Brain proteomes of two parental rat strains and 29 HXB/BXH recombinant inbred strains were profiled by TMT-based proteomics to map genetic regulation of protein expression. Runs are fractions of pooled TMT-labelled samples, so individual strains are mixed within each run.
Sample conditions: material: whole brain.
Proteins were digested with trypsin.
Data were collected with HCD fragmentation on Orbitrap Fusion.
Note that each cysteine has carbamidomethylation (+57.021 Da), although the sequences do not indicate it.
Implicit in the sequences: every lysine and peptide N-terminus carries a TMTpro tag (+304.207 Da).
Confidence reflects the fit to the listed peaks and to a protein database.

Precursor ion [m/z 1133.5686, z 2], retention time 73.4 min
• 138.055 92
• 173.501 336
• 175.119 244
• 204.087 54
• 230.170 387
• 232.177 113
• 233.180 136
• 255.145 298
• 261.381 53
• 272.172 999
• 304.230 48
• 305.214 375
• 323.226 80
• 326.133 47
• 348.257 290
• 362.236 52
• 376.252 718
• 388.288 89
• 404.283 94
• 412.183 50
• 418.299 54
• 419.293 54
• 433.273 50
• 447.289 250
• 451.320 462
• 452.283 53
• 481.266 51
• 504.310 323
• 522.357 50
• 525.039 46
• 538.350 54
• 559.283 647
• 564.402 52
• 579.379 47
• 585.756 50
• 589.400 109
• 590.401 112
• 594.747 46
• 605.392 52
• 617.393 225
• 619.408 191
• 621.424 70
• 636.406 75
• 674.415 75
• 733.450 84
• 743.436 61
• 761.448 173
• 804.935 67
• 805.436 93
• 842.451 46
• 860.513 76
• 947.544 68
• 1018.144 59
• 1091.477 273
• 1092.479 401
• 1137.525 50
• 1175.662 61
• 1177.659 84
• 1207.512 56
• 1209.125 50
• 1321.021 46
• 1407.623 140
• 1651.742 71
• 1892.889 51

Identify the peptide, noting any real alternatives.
{"AAGLGSVSLDLCSGDTGEPR": "almost certain, 99%"}

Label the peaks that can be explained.
175.119,y1
255.145,y2-NH3
272.172,y2
305.214,whole tag
348.257,a1
376.252,b1
419.293,a2
447.289,b2
504.310,b3
559.283,y5
589.400,a4
594.747,y11-H2O++
617.393,b4
674.415,b5
733.450,a6
743.436,b6-H2O
761.448,b6
860.513,b7
947.544,b8
1091.477,y10
1175.662,b10

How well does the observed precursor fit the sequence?
The deviation from the calculated m/z of 1133.5689 is -0.2 ppm.

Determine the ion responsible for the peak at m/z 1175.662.
The m/z 1175.662 peak is b10, meaning the first 10 residues (AAGLGSVSLD), charge 1+.